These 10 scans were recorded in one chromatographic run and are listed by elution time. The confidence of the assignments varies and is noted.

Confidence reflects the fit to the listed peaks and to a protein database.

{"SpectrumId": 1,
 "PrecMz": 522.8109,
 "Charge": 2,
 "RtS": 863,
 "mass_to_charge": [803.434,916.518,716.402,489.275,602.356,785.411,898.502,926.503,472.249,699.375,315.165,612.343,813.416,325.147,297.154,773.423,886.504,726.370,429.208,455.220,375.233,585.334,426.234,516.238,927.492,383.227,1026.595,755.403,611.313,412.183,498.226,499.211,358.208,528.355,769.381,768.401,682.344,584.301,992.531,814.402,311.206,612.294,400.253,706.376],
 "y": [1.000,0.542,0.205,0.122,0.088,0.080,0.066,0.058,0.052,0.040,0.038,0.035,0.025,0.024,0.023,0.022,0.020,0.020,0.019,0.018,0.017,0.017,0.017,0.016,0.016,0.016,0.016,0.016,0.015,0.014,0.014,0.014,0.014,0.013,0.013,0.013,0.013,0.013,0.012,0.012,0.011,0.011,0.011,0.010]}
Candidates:
1. KLSNINSLR (confident, 99%)
Theoretical neutral mass: 1043.6087 Da
Bonds covered: 6 of 8
Observed mass: 1043.607 Da
Residues the ladder does not order: S7-R9
Marked peaks:
803.434	y7
916.518	y8
716.402	y6
489.275	y4
602.356	y5
898.502	y8-H2O
472.249	y4-NH3
699.375	y6-NH3
315.165	internal LSN
297.154	internal LSN-H2O
429.208	internal SNIN
375.233	y3
585.334	y5-NH3
426.234	b4-NH3
358.208	y3-NH3
311.206	b3-H2O

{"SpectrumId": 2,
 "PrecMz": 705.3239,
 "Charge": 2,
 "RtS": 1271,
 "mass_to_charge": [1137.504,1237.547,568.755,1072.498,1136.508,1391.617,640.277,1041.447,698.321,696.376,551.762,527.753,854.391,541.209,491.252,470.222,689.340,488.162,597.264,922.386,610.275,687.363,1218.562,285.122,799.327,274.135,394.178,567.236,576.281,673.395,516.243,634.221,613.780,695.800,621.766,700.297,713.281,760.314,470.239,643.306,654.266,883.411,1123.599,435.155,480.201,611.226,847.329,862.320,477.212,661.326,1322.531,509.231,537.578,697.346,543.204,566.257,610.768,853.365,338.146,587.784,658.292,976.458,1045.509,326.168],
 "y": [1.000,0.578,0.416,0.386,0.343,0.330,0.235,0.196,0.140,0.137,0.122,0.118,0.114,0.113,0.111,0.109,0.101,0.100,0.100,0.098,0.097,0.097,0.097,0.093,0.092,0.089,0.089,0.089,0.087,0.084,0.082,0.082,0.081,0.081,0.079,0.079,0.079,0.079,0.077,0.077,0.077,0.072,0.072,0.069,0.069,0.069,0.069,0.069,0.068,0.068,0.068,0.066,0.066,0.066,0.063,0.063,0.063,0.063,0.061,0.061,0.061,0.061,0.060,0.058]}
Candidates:
1. TATPGENVVM(ox)SC(cam)K (probable, 90%)
Theoretical neutral mass: 1408.6327 Da
Bonds covered: 5 of 12
Observed mass: 1408.633 Da
Residues the ladder does not order: T1-A2, P4-V8, S11-K13
Marked peaks:
1237.547	y11
568.755	y10 2+
1072.498	y10-CH4SO
1136.508	y10
640.277	y5
541.209	y4
610.275	y11-H2O 2+
274.135	b3
394.178	y3
576.281	y5-CH4SO
654.266	b7-NH3
477.212	y4-CH4SO
610.768	y11-NH3 2+

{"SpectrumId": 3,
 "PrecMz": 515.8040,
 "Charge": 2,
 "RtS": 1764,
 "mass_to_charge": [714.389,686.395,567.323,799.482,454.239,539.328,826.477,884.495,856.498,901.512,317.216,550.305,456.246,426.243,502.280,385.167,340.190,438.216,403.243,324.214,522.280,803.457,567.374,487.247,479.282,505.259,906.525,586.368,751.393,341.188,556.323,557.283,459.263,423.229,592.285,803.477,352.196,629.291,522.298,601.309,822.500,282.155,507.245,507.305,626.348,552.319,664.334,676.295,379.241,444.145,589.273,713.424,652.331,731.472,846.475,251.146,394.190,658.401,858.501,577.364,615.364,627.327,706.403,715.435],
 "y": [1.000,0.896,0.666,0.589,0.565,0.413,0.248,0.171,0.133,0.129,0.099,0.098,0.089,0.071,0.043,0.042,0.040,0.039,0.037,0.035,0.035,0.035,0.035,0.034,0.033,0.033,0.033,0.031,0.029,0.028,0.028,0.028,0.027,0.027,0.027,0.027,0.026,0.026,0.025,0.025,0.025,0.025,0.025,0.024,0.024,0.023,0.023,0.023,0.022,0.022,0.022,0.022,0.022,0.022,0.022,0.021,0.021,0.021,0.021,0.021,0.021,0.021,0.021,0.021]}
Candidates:
1. ARPELFIGK (probable, 95%)
Theoretical neutral mass: 1029.5971 Da
Bonds covered: 6 of 8
Observed mass: 1029.593 Da
Residues the ladder does not order: A1-R2, I7-G8
Marked peaks:
714.389	b6
686.395	a6
567.323	b5
454.239	b4
539.328	a5
884.495	b8
856.498	a8
317.216	y3
426.243	a4
803.457	y7
577.364	y5
706.403	y6

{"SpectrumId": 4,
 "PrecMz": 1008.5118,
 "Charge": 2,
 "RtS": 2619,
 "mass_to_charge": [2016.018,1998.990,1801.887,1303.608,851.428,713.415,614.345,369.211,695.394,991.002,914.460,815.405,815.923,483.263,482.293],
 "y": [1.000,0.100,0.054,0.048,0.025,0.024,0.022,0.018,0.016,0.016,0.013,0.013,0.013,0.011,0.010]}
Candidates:
1. TLTALNVSTNSHEETLTGK (probable, 90%)
Theoretical neutral mass: 2015.0171 Da
Bonds covered: 5 of 18
Observed mass: 2015.009 Da
Residues the ladder does not order: T1-L2, T3-A4, L5-N6, S8-S11, H12-K19
Marked peaks:
2016.018	precursor
1801.887	y17
1303.608	y12
713.415	b7
614.345	b6
369.211	b4-H2O
914.460	y8
815.405	y15 2+
482.293	b5-H2O

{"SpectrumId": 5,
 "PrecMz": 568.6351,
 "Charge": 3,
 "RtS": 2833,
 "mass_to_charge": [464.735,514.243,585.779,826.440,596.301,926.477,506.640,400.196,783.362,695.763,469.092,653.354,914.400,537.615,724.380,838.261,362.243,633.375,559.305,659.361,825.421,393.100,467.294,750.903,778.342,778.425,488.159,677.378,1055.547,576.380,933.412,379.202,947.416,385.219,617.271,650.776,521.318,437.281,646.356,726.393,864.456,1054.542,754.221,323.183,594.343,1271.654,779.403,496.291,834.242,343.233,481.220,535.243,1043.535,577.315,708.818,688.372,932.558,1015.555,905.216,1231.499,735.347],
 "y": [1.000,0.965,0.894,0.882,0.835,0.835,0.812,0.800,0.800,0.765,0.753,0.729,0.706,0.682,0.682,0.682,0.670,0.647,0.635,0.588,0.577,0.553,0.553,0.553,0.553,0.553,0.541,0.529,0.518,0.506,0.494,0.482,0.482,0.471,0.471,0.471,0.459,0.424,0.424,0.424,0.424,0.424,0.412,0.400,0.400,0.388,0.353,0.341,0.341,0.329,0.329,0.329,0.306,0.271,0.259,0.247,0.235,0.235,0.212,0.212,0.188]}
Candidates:
1. GQTLLHQTTFTDTIK (confident, 99%)
Theoretical neutral mass: 1702.8890 Da
Bonds covered: 7 of 14
Observed mass: 1702.883 Da
Residues the ladder does not order: G1-L5, T11-I14
Marked peaks:
596.301	y10 2+
926.477	y8
724.380	y6
559.305	y5-H2O
825.421	y7
750.903	y13-H2O 2+
778.425	b7
1055.547	y9 M+1
1054.542	y9
779.403	b14 2+
343.233	y3-H2O
577.315	y5

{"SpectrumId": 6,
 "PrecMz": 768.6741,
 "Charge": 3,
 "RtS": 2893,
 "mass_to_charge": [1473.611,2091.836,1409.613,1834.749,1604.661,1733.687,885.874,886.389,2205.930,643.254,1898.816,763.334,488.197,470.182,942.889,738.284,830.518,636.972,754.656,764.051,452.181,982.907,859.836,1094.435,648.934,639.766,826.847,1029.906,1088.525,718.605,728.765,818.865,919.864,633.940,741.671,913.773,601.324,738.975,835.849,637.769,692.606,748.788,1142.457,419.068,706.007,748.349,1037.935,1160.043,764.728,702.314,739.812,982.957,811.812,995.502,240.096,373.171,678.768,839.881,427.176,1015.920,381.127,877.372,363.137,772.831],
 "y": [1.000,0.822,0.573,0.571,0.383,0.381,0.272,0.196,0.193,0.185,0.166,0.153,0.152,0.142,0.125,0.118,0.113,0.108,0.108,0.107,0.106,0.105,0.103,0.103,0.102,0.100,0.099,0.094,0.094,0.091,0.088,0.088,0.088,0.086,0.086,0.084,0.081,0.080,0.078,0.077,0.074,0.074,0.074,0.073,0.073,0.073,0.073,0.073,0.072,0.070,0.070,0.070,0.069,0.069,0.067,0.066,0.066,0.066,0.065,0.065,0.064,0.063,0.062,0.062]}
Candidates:
1. VLEQTEMPSFHAQYM(ox)DSM(ox)K (likely, 80%)
Observed mass: 2303.000 Da
Marked peaks:
1473.611	y12
2091.836	y17
1409.613	y12-CH4SO
1834.749	y15
1604.661	y13
1733.687	y14
643.254	y5
488.197	internal EQTE
1094.435	y18-NH3 2+
1142.457	y9
240.096	y4-NH3 2+

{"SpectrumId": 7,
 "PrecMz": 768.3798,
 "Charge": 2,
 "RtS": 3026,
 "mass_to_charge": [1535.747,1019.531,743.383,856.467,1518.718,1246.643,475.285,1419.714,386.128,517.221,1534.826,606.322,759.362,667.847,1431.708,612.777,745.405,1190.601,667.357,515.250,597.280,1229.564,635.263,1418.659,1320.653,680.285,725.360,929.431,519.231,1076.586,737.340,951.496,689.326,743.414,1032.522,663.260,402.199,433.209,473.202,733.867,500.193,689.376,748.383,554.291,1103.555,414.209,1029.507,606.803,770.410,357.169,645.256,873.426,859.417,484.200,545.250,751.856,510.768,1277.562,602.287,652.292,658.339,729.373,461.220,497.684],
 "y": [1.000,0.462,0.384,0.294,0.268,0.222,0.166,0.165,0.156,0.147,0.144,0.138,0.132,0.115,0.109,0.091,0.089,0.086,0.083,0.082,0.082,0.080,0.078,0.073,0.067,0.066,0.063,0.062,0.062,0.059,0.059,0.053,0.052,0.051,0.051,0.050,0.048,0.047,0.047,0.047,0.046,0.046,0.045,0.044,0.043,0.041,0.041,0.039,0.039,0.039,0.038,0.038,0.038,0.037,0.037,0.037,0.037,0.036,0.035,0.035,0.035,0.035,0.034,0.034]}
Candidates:
1. DSSNLYLHMSQLK (confident, 99%)
Theoretical neutral mass: 1534.7450 Da
Bonds covered: 6 of 12
Observed mass: 1534.745 Da
Residues the ladder does not order: D1-S3, N4-L5, S10-K13
Marked peaks:
1535.747	precursor
1019.531	y8
743.383	y6
856.467	y7
1246.643	y10
475.285	y4
386.128	b4-H2O
517.221	b5
606.322	y5
759.362	precursor-H2O 2+
680.285	b6
663.260	b6-NH3
402.199	internal SSNL
500.193	b5-NH3
414.209	internal YLH
545.250	internal YLHM
652.292	a6
658.339	y11-H2O 2+

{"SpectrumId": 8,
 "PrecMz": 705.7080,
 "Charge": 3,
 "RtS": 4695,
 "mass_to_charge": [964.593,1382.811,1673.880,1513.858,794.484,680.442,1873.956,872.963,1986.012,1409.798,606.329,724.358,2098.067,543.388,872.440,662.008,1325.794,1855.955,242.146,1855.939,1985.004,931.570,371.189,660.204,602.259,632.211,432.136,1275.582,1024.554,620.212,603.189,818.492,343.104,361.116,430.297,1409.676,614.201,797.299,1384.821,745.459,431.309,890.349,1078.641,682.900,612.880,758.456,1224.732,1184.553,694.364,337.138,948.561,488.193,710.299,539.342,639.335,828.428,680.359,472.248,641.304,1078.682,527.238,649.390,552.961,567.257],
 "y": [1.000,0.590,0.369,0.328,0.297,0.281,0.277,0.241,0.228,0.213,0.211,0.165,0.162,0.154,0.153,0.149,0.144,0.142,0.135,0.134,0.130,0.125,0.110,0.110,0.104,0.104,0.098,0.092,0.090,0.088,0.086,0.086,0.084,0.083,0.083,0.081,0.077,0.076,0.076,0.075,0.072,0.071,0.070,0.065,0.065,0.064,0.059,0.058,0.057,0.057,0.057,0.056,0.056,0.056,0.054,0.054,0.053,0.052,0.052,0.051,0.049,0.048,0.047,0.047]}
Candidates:
1. LQEAC(cam)MGTFIGLNHLAVIK (confident, 99%)
Theoretical neutral mass: 2114.1017 Da
Bonds covered: 14 of 18
Observed mass: 2114.102 Da
Residues the ladder does not order: L1-Q2, G11-L12, A16-V17, I18-K19
Marked peaks:
964.593	y9
1382.811	y13
1673.880	y15
1513.858	y14
794.484	y7
680.442	y6
1873.956	y17
872.963	y16 2+
1986.012	y18-NH3 M+1
543.388	y5
1325.794	y12
1855.955	y17-H2O
242.146	b2
1855.939	b17
1985.004	y18-NH3
371.189	b3
602.259	b5
343.104	internal EAC(cam)-H2O
361.116	internal EAC(cam)
430.297	y4
682.900	y13-H2O 2+
612.880	y11 2+
1224.732	y11
539.342	y10 2+
828.428	y15-H2O 2+

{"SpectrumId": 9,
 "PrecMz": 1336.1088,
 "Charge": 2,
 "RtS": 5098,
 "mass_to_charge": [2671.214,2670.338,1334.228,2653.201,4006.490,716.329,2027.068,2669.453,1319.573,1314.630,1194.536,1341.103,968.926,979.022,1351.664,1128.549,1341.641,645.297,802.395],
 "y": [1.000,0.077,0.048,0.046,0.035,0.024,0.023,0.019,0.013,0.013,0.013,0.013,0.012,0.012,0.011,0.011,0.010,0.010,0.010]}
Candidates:
1. YSLGEDTWIEYWPTQEEAQTPK (possible, 60%)
Observed mass: 2670.203 Da
Marked peaks:
2671.214	precursor
1314.630	y11
1194.536	b10
1128.549	y10
802.395	y7

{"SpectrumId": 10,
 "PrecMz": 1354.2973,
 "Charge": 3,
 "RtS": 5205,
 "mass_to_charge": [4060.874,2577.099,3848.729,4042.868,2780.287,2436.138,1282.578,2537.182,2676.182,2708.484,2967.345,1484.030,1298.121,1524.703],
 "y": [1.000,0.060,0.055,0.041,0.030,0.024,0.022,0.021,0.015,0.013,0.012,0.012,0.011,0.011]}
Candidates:
1. VLPAC(cam)LPDKDYIVPSDTEC(cam)YVTGWGETEGTGGEGFLK (possible, 60%)
Observed mass: 4059.870 Da
Marked peaks:
4060.874	precursor
2577.099	y24
3848.729	y35
2780.287	b24
2436.138	b21
2537.182	b22
2676.182	y25
1524.703	y15

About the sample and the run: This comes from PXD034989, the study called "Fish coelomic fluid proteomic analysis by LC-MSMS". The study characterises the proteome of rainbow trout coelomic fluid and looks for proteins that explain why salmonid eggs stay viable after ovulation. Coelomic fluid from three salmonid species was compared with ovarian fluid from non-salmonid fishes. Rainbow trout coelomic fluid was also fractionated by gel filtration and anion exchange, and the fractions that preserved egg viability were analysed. Digestion: trypsin. The peptides were measured on timsTOF Pro.